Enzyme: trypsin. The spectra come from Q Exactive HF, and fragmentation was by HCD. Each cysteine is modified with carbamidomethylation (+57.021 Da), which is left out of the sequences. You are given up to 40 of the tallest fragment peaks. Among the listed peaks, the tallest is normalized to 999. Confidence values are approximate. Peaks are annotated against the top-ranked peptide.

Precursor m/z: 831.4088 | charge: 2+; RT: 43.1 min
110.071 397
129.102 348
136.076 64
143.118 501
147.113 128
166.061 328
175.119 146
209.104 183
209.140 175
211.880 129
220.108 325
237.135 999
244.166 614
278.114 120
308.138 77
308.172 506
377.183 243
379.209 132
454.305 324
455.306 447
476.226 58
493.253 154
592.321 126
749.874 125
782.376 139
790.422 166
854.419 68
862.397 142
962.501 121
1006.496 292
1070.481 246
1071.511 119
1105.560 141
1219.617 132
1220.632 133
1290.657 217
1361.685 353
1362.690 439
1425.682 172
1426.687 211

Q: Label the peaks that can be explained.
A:
y(1)	175.119
y(7)	854.419
y(13)	1425.682
b(2)	237.135
b(3)	308.172
b(4)	379.209
b(5)	493.253
b(6)	592.321
y(7)-CH4SO	790.422
y(9)-CH4SO	1006.496
y(10)-CH4SO	1105.560
y(13)-CH4SO	1361.685
b(5)-NH3	476.226
a(2)	209.140
imm H	110.071
y(13)-CH4SO M+1	1362.690
y(13) M+1	1426.687

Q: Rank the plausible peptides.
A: VHAANVTDFQSAVM(+15.99)R
Est. probability: 0.99
Other possibilities: none close

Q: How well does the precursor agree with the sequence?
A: From the calculated m/z, 831.4068, an error of +2.4 ppm follows.

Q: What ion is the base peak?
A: m/z 237.135 is assigned as b(2), that is, the first 2 residues (VH), charge 1+.

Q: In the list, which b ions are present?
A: b2, b3, b4, b5 and b6.